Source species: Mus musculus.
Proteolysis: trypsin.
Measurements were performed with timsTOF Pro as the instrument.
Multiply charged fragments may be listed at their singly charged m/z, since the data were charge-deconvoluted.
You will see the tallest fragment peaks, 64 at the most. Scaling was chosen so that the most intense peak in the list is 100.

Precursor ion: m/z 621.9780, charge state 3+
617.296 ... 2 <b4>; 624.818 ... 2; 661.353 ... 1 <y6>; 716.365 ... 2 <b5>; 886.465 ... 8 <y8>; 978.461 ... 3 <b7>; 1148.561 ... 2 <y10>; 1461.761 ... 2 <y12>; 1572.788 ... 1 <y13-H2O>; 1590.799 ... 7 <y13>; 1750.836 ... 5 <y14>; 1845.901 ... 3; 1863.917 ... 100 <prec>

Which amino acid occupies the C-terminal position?
Lysine, symbol K.

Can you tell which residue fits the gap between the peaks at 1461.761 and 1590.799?
That is a gap of 129.038, so it matches glutamate (E) (residue mass 129.043).

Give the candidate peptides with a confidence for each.
LC[+57.0215]EK[+86.0368]VFDPQSDKPSK (0.90)

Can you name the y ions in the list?
y6, y8, y10, y12, y13 and y14.